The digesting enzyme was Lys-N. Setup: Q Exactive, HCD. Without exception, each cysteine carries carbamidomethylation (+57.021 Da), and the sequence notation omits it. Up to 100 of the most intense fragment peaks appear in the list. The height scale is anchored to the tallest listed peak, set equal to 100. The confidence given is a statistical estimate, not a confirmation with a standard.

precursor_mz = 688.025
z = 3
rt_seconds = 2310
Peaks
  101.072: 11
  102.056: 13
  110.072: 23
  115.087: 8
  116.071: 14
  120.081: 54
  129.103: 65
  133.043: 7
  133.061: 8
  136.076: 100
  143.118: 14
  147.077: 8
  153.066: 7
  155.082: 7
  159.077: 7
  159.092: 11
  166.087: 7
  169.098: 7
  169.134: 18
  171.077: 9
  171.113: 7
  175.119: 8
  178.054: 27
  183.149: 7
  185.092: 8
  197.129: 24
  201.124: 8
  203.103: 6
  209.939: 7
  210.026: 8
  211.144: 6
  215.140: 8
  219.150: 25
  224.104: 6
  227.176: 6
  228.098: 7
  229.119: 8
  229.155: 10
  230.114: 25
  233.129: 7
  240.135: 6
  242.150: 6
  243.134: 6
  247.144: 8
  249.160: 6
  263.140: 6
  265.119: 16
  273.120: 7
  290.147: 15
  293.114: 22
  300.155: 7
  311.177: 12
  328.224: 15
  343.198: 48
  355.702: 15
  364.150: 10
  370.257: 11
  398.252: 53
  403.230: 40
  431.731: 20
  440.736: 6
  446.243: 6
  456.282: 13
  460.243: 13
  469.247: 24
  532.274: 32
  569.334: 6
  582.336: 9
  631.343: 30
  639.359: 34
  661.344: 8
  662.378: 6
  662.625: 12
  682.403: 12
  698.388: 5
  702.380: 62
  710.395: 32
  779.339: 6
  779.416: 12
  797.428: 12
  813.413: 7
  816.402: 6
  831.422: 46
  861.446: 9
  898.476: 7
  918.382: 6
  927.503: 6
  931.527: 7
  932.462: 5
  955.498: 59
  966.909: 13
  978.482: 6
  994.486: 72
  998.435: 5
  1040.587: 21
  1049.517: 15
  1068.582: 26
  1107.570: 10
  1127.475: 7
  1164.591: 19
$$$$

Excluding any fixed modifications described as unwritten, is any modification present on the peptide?
No, none.

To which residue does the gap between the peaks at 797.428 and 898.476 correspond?
The separation is 101.048, consistent with threonine (T) at residue mass 101.048.

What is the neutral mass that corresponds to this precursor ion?
(m/z − 1.00728) × 3 = 2061.053 Da.

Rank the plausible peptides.
RAAVPSGASTGIYEAVELRD
Confidence: 0.99

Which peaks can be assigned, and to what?
102.056: immonium E, 136.076: immonium Y, 143.118: AV-CO internal, 159.077: AS internal, 169.134: VP-CO internal, 171.113: AV internal, 185.092: PS internal, 197.129: VP internal, 201.124: VE-CO internal, 215.140: EL-CO internal, 229.119: VE internal, 242.150: AAV internal, 243.134: EL internal, 265.119: YE-CO internal, 273.120: y2-NH3, 290.147: y2, 293.114: YE internal, 300.155: EAV internal, 311.177: b7-H2O++, 355.702: b8++, 364.150: YEA internal, 370.257: a4, 398.252: b4, 403.230: y3, 440.736: b10-H2O++, 469.247: b11-H2O++, 532.274: y4, 582.336: b6, 631.343: y5, 639.359: b7, 682.403: a8, 702.380: y6, 710.395: b8, 779.416: b9-H2O, 797.428: b9, 813.413: y7-H2O, 831.422: y7, 898.476: b10, 927.503: a11, 955.498: b11, 994.486: y8, 1040.587: a12, 1068.582: b12, 1107.570: y9, 1164.591: y10

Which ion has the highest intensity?
The identity of the m/z 136.076 peak is immonium Y: the immonium ion of tyrosine.